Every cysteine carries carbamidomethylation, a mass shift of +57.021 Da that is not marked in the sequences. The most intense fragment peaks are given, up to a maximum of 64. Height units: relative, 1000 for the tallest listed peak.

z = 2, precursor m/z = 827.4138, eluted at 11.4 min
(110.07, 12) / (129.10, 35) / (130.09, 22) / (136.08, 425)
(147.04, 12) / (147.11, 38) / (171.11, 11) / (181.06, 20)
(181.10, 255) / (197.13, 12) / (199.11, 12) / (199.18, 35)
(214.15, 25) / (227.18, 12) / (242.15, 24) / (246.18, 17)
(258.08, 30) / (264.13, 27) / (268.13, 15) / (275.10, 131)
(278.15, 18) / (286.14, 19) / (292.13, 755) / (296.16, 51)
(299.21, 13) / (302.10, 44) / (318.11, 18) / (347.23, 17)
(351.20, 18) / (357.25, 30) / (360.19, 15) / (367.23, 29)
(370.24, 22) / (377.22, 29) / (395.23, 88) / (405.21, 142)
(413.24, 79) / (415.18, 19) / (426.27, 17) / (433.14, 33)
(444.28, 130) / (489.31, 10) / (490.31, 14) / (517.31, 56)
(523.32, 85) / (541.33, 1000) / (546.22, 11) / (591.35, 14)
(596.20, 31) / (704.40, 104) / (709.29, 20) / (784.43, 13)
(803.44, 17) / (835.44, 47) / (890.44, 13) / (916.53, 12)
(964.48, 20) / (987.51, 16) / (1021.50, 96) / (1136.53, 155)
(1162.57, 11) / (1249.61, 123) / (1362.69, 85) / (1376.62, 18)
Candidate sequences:
1. YQIIDGEMYPPTVK (prob. 0.99)
Formula: C76H116N16O23S
Calculated mass: 1652.8120 Da
Cleavages seen: 12 of 13
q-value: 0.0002
Precursor neutral mass: 1652.813 Da
Residues whose order the peaks leave open: Y1-Q2
Annotation: 147.11 = y1+ | 246.18 = y2+ | 347.23 = y3+ | 444.28 = y4+ | 541.33 = y5+ | 704.40 = y6+ | 835.44 = y7+ | 964.48 = y8+ | 1021.50 = y9+ | 1136.53 = y10+ | 1249.61 = y11+ | 1362.69 = y12+ | 292.13 = b2+ | 405.21 = b3+ | 129.10 = y1-H2O+ | 130.09 = y1-NH3+ | 426.27 = y4-H2O+ | 523.32 = y5-H2O+ | 275.10 = b2-NH3+ | 264.13 = a2+ | 377.22 = a3+ | 171.11 = int. PT-CO | 181.10 = int. PT-H2O | 199.11 = int. PT | 199.18 = int. II-CO | 214.15 = int. QI-CO | 227.18 = int. II | 242.15 = int. QI | 278.15 = int. PPT-H2O | 286.14 = int. IDG | 296.16 = int. PPT | 302.10 = int. DGE | 318.11 = int. GEM | 395.23 = int. PPTV | 415.18 = int. IDGE | 433.14 = int. DGEM | 136.08 = Imm-Y

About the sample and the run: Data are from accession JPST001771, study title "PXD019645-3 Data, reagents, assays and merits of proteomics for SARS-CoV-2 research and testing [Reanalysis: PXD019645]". Recorded for this sample: material: cells. Cleavage enzyme: trypsin. Spectra were acquired on Orbitrap Fusion Lumos.